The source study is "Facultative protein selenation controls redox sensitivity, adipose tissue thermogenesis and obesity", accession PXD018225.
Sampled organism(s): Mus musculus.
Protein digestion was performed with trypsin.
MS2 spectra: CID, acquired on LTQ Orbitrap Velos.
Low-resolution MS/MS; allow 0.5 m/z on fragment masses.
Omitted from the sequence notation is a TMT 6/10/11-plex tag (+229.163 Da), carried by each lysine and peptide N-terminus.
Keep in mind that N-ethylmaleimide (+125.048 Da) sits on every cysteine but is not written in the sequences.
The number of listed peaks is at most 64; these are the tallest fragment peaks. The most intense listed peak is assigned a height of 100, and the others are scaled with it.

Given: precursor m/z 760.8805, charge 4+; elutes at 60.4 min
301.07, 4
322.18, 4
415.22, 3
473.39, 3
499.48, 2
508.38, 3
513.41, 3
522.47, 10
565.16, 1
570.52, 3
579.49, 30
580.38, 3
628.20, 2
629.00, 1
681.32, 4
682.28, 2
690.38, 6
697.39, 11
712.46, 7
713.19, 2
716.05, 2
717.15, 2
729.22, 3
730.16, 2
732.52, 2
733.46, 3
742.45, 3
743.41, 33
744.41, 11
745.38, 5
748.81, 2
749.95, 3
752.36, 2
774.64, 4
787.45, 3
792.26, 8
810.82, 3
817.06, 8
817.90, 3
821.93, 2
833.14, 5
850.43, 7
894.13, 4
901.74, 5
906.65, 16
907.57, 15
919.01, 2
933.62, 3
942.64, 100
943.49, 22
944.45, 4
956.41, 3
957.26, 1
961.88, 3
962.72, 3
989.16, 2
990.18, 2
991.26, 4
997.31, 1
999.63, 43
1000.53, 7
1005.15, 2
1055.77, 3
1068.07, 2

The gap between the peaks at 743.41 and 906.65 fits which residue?
Gap of 163.24 observed, consistent with residue mass 163.06 for tyrosine (Y).

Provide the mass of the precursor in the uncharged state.
3039.493 Da = 4 × (m/z − 1.00728).

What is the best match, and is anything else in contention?
  LTALDYHNPSGFNCKDETEFR (prob. 99%)

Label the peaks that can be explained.
| m/z | ion |
|---|---|
| 322.18 | y2 +FR |
| 681.32 | y5 +ETE |
| 850.43 | y11 2+ |
| 942.64 | y13 2+ +PS |
| 999.63 | y14 2+ +N |
| 1068.07 | y15 2+ +H |
| 743.41 | b5 |
| 906.65 | b6 +Y |
| 522.47 | b7 2+ +H |
| 579.49 | b8 2+ +N |
| 682.28 | y5 isotope |
| 744.41 | b5 isotope |

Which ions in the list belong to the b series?
b5, b6, b7 and b8.

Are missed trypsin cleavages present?
Yes, 1; the enzyme did not cut after K15.

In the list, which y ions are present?
y2, y5, y11, y13, y14 and y15.